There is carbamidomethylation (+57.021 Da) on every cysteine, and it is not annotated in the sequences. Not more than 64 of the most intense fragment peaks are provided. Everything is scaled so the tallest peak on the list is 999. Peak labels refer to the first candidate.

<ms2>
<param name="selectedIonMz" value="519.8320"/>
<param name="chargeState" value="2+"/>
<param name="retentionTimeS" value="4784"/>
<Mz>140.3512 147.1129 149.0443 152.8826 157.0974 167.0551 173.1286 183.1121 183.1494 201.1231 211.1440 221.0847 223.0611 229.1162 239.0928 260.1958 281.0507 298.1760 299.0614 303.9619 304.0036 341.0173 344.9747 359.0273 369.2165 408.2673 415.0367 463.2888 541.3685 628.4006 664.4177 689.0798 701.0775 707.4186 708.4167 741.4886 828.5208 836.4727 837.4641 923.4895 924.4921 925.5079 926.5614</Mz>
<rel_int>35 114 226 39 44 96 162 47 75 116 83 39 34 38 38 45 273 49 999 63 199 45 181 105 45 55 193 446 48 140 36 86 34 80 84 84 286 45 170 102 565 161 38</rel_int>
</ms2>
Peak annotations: 147.1129: y1 | 183.1494: a2 | 211.1440: b2 | 260.1958: y2 | 298.1760: b3 | 463.2888: y9²⁺ | 541.3685: y5 | 628.4006: y6 | 708.4167: b7 | 741.4886: y7 | 828.5208: y8
Peptide call: LPSLSPLAIK
Reliability: very strong, 99%
Modifications: none
Formula: C49H87N11O13
Calculated monoisotopic mass: 1037.6485 Da
Mass error: +0.9 ppm
Backbone bonds with an ion: 8 of 9
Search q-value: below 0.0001
Organism: Bos taurus
Observed mass: 1037.649 Da
Order taken from the database: P6-L7

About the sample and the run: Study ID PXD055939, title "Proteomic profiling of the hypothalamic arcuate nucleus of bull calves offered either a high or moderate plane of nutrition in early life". Species of origin: Bos taurus. Experimental condition: material: hypothalamic arcuate nucleus. Cleaved with trypsin. The measurements used Q Exactive HF as the mass spectrometer and HCD for fragmentation.